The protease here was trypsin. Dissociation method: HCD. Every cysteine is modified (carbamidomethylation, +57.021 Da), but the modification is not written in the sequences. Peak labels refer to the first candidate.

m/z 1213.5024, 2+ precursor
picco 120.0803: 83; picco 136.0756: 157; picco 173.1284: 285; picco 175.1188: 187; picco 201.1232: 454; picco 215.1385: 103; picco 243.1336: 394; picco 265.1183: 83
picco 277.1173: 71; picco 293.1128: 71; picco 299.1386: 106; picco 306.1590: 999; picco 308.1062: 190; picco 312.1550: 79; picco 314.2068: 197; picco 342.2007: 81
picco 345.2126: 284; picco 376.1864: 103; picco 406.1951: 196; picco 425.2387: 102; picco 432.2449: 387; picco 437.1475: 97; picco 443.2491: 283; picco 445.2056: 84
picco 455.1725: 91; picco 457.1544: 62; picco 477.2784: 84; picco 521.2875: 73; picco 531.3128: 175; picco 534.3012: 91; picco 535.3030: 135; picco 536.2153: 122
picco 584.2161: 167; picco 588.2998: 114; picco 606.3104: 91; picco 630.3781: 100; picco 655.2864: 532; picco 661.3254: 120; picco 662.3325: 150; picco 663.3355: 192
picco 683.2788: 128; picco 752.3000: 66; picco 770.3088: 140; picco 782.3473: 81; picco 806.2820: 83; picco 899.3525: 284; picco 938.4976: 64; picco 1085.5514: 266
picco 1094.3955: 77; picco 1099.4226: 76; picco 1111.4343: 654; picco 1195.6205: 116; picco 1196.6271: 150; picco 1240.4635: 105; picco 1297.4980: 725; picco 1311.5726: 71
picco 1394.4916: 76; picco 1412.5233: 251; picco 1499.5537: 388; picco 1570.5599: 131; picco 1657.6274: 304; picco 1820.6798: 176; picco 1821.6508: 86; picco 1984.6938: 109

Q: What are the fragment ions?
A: 136.0756 [immonium Y], 173.1284 [a2], 175.1188 [y1], 201.1232 [b2], 215.1385 [internal IE-CO], 243.1336 [internal IE], 265.1183 [internal EY-CO], 293.1128 [internal EY], 306.1590 [y2], 314.2068 [b3], 342.2007 [internal VIE], 406.1951 [internal IEY], 425.2387 [b4-H2O], 443.2491 [b4], 457.1544 [internal PDED], 588.2998 [b5-H2O], 606.3104 [b5], 655.2864 [y5], 752.3000 [y6-H2O], 770.3088 [y6], 899.3525 [y7], 1111.4343 [y9], 1297.4980 [y11], 1412.5233 [y12], 1499.5537 [y13], 1657.6274 [y15], 1820.6798 [y16]

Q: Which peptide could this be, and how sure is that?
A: TVIEYYSASN[Deamidated]GEPDEDAYDMR
Estimated confidence: 99%

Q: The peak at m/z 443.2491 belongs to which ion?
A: m/z 443.2491 = b4; the first 4 residues (TVIE), charge 1+.

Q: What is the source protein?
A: N-alpha-acetyltransferase 20 (NAA20, P61599), residues 133 to 153.

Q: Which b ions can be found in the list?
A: b2, b3, b4 and b5.

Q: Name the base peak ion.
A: mz=306.1590; ion=y2; description=the last 2 residues (MR), charge 1+